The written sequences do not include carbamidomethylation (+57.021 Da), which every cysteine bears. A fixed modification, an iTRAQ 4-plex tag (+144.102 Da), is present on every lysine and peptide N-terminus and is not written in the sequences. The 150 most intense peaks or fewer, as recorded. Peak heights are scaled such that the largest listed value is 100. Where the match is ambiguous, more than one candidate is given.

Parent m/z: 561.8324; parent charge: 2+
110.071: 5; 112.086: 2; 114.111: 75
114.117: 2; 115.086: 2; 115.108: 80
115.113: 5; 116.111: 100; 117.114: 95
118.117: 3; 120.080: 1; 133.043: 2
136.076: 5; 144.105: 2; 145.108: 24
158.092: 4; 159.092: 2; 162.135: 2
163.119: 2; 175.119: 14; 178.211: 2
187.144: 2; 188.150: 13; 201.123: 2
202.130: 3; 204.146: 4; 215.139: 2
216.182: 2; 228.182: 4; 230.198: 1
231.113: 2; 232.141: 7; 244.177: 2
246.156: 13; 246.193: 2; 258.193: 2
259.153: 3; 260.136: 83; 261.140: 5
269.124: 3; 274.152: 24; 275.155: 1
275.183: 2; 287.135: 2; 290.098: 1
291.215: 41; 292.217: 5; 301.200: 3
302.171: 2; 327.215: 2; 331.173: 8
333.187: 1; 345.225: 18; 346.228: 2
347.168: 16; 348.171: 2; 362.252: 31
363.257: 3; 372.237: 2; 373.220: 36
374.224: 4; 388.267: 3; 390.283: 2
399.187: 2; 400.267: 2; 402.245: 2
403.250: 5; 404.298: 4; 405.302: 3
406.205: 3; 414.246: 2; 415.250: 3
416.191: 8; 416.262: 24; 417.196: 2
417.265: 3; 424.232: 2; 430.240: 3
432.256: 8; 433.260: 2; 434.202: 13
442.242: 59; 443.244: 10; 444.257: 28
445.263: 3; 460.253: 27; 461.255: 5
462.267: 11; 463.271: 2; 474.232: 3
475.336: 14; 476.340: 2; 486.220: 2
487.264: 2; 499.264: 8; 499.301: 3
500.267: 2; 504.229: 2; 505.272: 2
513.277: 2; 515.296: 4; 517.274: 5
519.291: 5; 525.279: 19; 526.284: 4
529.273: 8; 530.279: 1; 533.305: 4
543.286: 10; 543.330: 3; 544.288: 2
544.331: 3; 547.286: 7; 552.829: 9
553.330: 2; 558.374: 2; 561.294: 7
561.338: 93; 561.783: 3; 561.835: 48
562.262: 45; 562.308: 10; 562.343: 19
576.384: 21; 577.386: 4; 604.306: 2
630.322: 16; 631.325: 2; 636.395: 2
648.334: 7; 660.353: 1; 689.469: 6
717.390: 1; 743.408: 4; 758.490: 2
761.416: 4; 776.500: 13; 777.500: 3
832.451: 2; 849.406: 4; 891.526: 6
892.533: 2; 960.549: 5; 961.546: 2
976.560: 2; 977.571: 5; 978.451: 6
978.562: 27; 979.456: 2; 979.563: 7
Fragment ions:
m/z 114.11: reporter ion
m/z 114.12: reporter ion
m/z 115.11: reporter ion
m/z 115.11: reporter ion
m/z 116.11: reporter ion
m/z 117.11: reporter ion
m/z 118.12: reporter ion isotope
m/z 145.11: tag ion
m/z 204.15: a1
m/z 232.14: b1
m/z 291.22: y1
m/z 292.22: y1 isotope
m/z 302.17: int. SLT
m/z 345.23: y2-NH3
m/z 346.23: y2-NH3 isotope
m/z 347.17: b2
m/z 348.17: b2 isotope
m/z 362.25: y2
m/z 363.26: y2 isotope
m/z 406.21: a3
m/z 416.19: b3-H2O
m/z 417.20: int. DSLT
m/z 434.20: b3
m/z 475.34: y3
m/z 476.34: y3 isotope
m/z 519.29: a4
m/z 529.27: b4-H2O
m/z 530.28: b4-H2O isotope
m/z 547.29: b4
m/z 552.83: parent-H2O^2+
m/z 553.33: parent-H2O^2+ isotope
m/z 558.37: y4-H2O
m/z 561.84: parent^2+
m/z 576.38: y4
m/z 577.39: y4 isotope
m/z 630.32: b5-H2O
m/z 631.33: b5-H2O isotope
m/z 648.33: b5
m/z 689.47: y5
m/z 743.41: b6-H2O
m/z 758.49: y6-H2O
m/z 761.42: b6
m/z 776.50: y6
m/z 777.50: y6 isotope
m/z 832.45: b7
m/z 891.53: y7
m/z 892.53: y7 isotope
Rank 1: SDSLTLAK
P(correct): 99%
Runners-up: none found
Modifications: only the fixed ones
Share of listed intensity explained: 47%
Source protein: Sterile alpha motif domain-containing protein 15 (Samd15, F6XZJ7)
Location: 574-581
Protein's organism: Mus musculus

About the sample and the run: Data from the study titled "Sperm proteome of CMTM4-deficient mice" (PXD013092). The biological material was derived from Mus musculus. Sample details: material: sperm; itraq mix: Cmtm4 knockout and wild type. The digest was prepared with trypsin. MS instrument: Q Exactive.